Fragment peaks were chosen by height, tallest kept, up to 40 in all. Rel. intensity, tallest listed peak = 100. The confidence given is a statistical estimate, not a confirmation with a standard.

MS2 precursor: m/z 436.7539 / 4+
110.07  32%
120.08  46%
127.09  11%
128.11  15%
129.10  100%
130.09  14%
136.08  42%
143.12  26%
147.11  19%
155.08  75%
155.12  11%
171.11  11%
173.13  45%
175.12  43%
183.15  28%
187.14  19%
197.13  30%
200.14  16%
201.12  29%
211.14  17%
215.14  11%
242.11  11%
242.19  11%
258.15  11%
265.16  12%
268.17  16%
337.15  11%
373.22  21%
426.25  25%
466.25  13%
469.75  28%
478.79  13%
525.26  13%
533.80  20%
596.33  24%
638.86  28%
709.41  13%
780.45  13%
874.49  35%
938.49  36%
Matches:
* LSPGIPLKPM[+15.9949]LAHPTR, very likely, 90%
Formula: C79H134N22O20S
Calculated mass: 1742.9865 Da
Precursor mass error: -0.0 ppm
Bond coverage: 6 of 15
From protein: DNA ligase 1 (LIG1, P18858)
Position in protein: 534-549
Precursor neutral mass: 1742.986 Da
Order not shown by the fragments: L1-S2, P3-I5, P6-L7, P9-H13, P14-T15
Explained peaks: 175.12 [y1]; 373.22 [y3]; 938.49 [y8]; 469.75 [y8²⁺]; 533.80 [y9²⁺]; 638.86 [y11²⁺]; 426.25 [y11³⁺]; 201.12 [b2]; 874.49 [y8-CH4SO]; 173.13 [a2]; 242.11 [int(SPG)]; 268.17 [int(PGI)]; 110.07 [imm(H)]

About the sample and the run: Organism: Homo sapiens. The study asks how the expression level of the dominant keratin 14 R125P mutation, which causes epidermolysis bullosa simplex, reshapes the adhesome and matrisome. Integrin adhesion complexes were isolated from isogenic human keratinocyte lines expressing defined ratios of wild-type and mutant K14 and quantified by label-free spectral-count proteomics. The peptides result from digestion with trypsin. Recorded on Q Exactive HF.